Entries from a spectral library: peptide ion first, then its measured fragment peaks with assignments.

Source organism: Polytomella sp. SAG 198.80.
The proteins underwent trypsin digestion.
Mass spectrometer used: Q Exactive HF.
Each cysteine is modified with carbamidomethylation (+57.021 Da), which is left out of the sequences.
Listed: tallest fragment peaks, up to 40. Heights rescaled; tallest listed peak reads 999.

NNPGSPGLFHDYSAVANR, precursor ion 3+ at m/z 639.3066
(184.072,63) (212.067,44)(b2-17) (229.093,37)(b2) (242.114,39)(PGS internal) (246.127,59)
(268.166,50)(PGL internal) (360.199,45)(y3) (398.206,48) (459.268,49)(y4) (516.745,129)(y9^2)
(530.308,51)(y5) (552.294,41)(PGLFH internal) (590.280,129)(y10^2) (617.337,160)(y6) (667.321,95)(PGLFHD internal)
(675.332,169)(y12^2) (686.375,84) (714.853,70)(y13-18^2) (723.860,999)(y13^2) (758.370,133)(y14-18^2)
(763.386,39) (767.375,180)(y14^2) (780.401,548)(y7) (786.884,82)(y15-18^2) (795.882,147)(y15^2)
(817.405,37) (830.383,68) (844.411,318)(y16^2) (878.424,64) (895.427,834)(y8)
(975.367,94) (992.506,42) (1016.488,110) (1025.505,42) (1032.487,930)(y9)
(1162.486,54) (1179.554,751)(y10) (1292.622,96) (1349.635,226) (1446.709,240)(y13)
Confidence: 99%

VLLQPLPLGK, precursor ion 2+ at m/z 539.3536
(120.081,110) (129.102,77)(y1-18) (175.118,63) (183.149,79)(PL-28 internal) (185.164,196)(a2)
(204.134,66)(y2) (211.143,91)(PL internal) (213.159,178)(b2) (225.110,53) (226.118,58)(QP internal)
(242.149,78)(LQ internal) (299.171,66) (302.149,77) (313.153,59) (345.191,110)
(373.186,50) (396.259,50)(y4-18) (414.269,930)(y4) (467.227,151) (482.238,58)
(527.351,65)(y5) (546.232,44) (624.405,999)(y6) (627.282,109) (656.367,82)
(677.284,142) (704.280,75) (735.441,434)(y7-17) (740.369,222) (769.451,158)
(778.378,51) (818.337,67) (846.443,124) (851.349,455) (865.541,208)(y8)
(868.518,112) (878.483,67) (929.496,178) (948.369,107) (965.394,314)
Confidence: 99%

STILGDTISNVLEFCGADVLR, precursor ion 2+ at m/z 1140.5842
(175.119,15)(y1) (201.123,10)(IS internal) (284.160,60)(b3-18) (302.171,25)(b3) (328.185,13)(DVL internal)
(339.203,13) (365.218,12) (369.176,14) (387.184,14)(LGDT internal) (387.269,48)(y3)
(399.220,14)(ILGD internal) (403.179,13) (415.252,17)(b4) (457.224,12) (464.287,12)
(482.263,15) (502.304,18)(y4) (551.282,14) (630.353,25)(y6) (655.350,21)
(670.334,23)(b7-18) (677.360,35) (688.336,23)(y12-17^2) (773.369,26)(y7-17) (784.413,24)
(790.383,82)(y7) (850.421,28) (937.449,200)(y8) (950.455,38) (1066.487,226)(y9)
(1179.577,482)(y10) (1278.633,136)(y11) (1392.685,270)(y12) (1451.589,431) (1458.775,57)
(1479.724,999)(y13) (1592.786,263)(y14) (1693.828,247)(y15) (1865.861,368)(y17)
Confidence: 99%

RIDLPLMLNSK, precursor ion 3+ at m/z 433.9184
(110.071,12) (120.081,75) (129.102,43)(y1-18) (130.086,21)(y1-17) (136.075,47)
(147.112,43)(y1) (158.092,19) (166.085,15)(y3-17^2) (171.113,17) (175.118,98)
(183.149,27)(LP-28 internal) (201.123,20) (208.953,28) (210.950,45) (211.144,17)(LP internal)
(217.136,40)(LM-28 internal) (233.164,50) (234.144,48)(y2) (245.131,18)(LM internal) (249.159,12)
(261.158,27) (279.169,28) (305.160,26) (313.151,21) (322.011,20)
(331.158,38)(y3-17) (348.188,82)(y3) (367.209,22)(b3-18) (385.217,592)(b3) (400.232,39)
(461.270,124)(y4) (470.304,35)(a4) (489.242,51) (498.302,999)(b4) (592.307,287)(y5)
(605.338,99) (680.441,105)(a6) (705.390,206)(y6) (708.434,125)(b6) (752.397,162)
Confidence: 99%

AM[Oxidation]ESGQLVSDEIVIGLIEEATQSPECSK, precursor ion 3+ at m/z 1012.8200
(387.135,35)(PEC internal) (394.176,180)(y3) (413.241,40)(GLIE internal) (445.195,33) (468.245,31)
(474.165,72)(b5-18) (492.171,33)(b5) (499.291,37) (526.250,39) (544.263,123)
(582.242,47) (615.301,45) (620.270,999)(y5) (638.790,91) (657.335,60)
(669.321,61)(b7-64) (688.318,271) (707.301,851)(y6) (714.367,109) (733.315,149)(b7)
(788.369,66) (814.379,80)(b8-18) (818.328,198)(y7-17) (832.385,471)(b8) (835.353,310)(y7)
(855.419,85)(b9-64) (936.403,559)(y8) (1007.446,538)(y9) (1024.523,101) (1136.484,545)(y10)
(1145.516,122) (1163.487,809)(b11) (1247.520,211)(y11-18) (1258.546,145)(b12-18) (1265.512,857)(y11)
(1276.568,831)(b12) (1375.614,469)(b13) (1378.601,617)(y12) (1383.684,232) (1390.705,206)
Confidence: 99%

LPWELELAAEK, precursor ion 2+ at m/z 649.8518
(120.081,56) (129.102,34)(y1-18) (147.112,36)(y1) (157.133,43)(LA-28 internal) (159.091,45)(imm(W))
(183.149,40)(a2) (185.128,35)(LA internal) (211.143,33)(b2) (256.143,73)(PW-28 internal) (276.155,28)(y2)
(284.139,93)(PW internal) (347.191,58)(y3) (406.192,32) (413.181,133)(PWE internal) (418.227,78)(y4)
(526.266,98)(b4) (531.311,122)(y5) (556.296,46) (558.255,32)(WELE internal) (593.308,227)(y10^2)
(616.329,144) (627.322,72) (655.299,90) (660.355,196)(y6) (729.419,68)
(742.378,45) (768.385,112)(b6) (773.434,442)(y7) (775.402,70) (787.436,35)
(795.401,35) (800.458,81) (839.422,39) (862.390,33) (884.463,86)(y8-18)
(888.489,134) (902.481,746)(y8) (986.541,83) (1001.568,241) (1088.556,999)(y9)
Confidence: 99%